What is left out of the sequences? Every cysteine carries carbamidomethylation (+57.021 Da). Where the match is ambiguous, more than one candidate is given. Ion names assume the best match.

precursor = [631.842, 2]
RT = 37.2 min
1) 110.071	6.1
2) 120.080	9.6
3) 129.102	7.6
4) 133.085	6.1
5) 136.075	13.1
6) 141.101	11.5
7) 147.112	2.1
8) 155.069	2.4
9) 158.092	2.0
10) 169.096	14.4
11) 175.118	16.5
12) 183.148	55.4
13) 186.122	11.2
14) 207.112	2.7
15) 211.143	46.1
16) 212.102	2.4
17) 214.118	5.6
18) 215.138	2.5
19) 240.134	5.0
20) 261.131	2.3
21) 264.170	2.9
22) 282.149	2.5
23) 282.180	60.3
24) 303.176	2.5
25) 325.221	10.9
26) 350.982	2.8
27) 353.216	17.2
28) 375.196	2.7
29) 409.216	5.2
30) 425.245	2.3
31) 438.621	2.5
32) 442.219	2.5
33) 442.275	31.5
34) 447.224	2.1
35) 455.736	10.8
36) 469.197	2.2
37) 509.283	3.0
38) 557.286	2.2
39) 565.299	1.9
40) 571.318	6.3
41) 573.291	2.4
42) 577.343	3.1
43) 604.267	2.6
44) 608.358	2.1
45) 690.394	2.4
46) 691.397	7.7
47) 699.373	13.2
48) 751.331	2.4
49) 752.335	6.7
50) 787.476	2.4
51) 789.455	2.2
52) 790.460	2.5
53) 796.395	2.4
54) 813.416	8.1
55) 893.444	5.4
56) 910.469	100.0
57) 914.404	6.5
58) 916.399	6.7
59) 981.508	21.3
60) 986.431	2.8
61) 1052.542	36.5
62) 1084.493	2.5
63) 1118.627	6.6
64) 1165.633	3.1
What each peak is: 175.118 is y1 | 442.275 is y4 | 571.318 is y5 | 699.373 is y7 | 813.416 is y8 | 910.469 is y9 | 455.736 is y9²⁺ | 981.508 is y10 | 1052.542 is y11 | 1165.633 is y12 | 211.143 is b2 | 282.180 is b3 | 353.216 is b4 | 158.092 is y1-NH3 | 425.245 is y4-NH3 | 796.395 is y8-NH3 | 893.444 is y9-NH3 | 447.224 is y9-NH3²⁺ | 264.170 is b3-H2O | 183.148 is a2 | 325.221 is a4 | 141.101 is int(AP-CO) | 169.096 is int(AP) | 212.102 is int(PN) | 240.134 is int(AAP)
Top hit: PLAAPNGAEPLGR 0.99
Modifications: none
Matched intensity: 75%
Backbone bonds with an ion: 9 of 12
Residues the ladder does not order: G7-A8, P10-G12

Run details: The sample under study is from Homo sapiens. Fragmentation | HCD.